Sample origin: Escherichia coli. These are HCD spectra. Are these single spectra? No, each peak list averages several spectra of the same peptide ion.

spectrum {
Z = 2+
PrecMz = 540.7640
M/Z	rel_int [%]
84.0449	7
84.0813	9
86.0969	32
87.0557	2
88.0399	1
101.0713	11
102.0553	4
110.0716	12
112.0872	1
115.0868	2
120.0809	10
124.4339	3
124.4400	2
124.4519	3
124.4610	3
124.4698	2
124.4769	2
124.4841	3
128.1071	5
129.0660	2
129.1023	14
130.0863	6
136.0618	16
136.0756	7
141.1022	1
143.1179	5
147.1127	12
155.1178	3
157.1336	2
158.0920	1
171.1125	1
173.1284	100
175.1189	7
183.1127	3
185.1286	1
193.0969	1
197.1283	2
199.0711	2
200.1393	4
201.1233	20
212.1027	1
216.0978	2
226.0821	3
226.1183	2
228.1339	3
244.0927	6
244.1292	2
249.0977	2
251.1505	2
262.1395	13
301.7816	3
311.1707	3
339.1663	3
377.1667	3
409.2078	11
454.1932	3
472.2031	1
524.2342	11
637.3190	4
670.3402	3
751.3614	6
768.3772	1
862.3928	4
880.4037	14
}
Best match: TVENIDFDK
ID confidence: secure
PTMs: none; Elemental formula: C47H73N11O18; Monoisotopic mass: 1079.5135 Da; Explained intensity: 70%; Cleavages seen: 7 of 8; Order taken from the database: T1-V2
Ion assignments: {"y1+": 147.1127, "y2+": 262.1395, "y3+": 409.2078, "y4+": 524.2342, "y5+": 637.3190, "y6+": 751.3614, "y7+": 880.4037, "b2+": 201.1233, "y1-H2O+": 129.1023, "y1-NH3+": 130.0863, "y2-H2O+": 244.1292, "y7-H2O+": 862.3928, "b2-H2O+": 183.1127, "a2+": 173.1284, "internal-NI-CO": 200.1393, "internal-EN-CO": 216.0978, "internal-EN-H2O": 226.0821, "internal-NI": 228.1339, "internal-EN": 244.0927, "internal-ENID": 472.2031, "E-H2O immonium": 84.0449, "K-NH3 immonium": 84.0813, "L/I immonium": 86.0969, "N immonium": 87.0557, "D immonium": 88.0399, "E immonium": 102.0553, "F immonium": 120.0809}